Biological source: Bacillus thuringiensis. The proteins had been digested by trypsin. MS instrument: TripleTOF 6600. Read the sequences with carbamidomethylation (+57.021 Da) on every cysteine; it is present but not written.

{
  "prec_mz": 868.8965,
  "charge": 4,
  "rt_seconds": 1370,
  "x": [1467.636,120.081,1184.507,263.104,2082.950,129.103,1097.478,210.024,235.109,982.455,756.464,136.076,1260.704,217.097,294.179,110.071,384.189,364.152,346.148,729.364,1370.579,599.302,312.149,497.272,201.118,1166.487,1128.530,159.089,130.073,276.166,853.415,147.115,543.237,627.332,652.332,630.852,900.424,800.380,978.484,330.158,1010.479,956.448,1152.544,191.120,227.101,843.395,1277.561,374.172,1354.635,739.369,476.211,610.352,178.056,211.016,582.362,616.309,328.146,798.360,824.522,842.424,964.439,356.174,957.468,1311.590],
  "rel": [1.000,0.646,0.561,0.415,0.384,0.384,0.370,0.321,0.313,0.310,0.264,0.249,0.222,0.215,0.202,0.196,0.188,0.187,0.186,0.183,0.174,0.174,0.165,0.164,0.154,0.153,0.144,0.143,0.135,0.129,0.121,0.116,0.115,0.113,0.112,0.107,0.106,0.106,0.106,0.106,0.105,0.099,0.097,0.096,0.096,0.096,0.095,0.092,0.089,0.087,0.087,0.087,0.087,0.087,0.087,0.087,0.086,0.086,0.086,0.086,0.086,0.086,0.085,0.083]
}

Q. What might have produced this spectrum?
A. FDTANSQFTQHLPEFKNPWSDENSTQEFK
Assignment confidence: 99%

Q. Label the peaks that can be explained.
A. 147.115 = y1, 294.179 = y2, 652.332 = y5, 739.369 = y6, 853.415 = y7, 982.455 = y8, 1097.478 = y9, 1184.507 = y10, 1370.579 = y11, 1467.636 = y12, 2082.950 = y17, 263.104 = b2, 364.152 = b3, 1277.561 = b11, 129.103 = y1-18, 964.439 = y8-18, 1166.487 = y10-18, 235.109 = a2, 374.172 = PEF internal, 616.309 = PEFKN internal, 110.071 = imm H, 120.081 = imm F, 159.089 = imm W

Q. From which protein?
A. Pesticidal crystal protein Cry5Ba (cry5Ba, Q45712), residues 197 to 225 (shared; other genes: 1).

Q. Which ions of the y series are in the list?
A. y1, y2, y5, y6, y7, y8, y9, y10, y11, y12 and y17.